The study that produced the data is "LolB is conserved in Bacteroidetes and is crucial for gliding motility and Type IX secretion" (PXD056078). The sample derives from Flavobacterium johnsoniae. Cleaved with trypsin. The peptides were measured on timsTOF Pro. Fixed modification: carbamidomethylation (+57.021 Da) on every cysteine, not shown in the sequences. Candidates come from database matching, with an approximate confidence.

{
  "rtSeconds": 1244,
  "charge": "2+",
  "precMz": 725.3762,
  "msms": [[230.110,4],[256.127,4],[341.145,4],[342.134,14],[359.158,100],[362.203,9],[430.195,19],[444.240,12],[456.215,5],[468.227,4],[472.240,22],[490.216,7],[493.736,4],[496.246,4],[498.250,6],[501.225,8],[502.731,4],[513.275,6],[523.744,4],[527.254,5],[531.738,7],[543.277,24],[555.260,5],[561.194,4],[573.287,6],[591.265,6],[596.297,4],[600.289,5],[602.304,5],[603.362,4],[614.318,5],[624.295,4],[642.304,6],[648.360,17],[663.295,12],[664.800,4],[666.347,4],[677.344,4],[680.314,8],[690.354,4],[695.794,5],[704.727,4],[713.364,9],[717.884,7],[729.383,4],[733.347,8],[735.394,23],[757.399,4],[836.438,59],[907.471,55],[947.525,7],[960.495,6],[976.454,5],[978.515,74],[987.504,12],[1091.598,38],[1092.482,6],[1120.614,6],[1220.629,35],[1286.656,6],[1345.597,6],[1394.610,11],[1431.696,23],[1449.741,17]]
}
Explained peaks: y6 648.36, y7 +S 735.39, y8 +T 836.44, y9 +A 907.47, y10 +A 978.52, y11 +I 1091.60, y12 +E 1220.63, b2 +TQ 230.11, b3 +E 359.16, b4 +I 472.24, b5 +A 543.28, b6 +A 614.32, y10-H2O 960.50, y12-NH3^2 602.30, y13-NH3^2 666.35, b3-H2O 341.15, b3-NH3 342.13, b6-H2O 596.30, prec 1449.74
Possible sequences:
1) TQEIAATSSTVN(+0.98)VK: probable
Precursor mass error: +1.4 ppm
Share of listed intensity explained: 63%
Cleavages seen: 7 of 13
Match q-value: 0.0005
Source protein: SusC-like TonB-dependent receptor (Fjoh_0403, A5FMY7)
Order not fixed by the main ion series: T1-Q2, S9-K14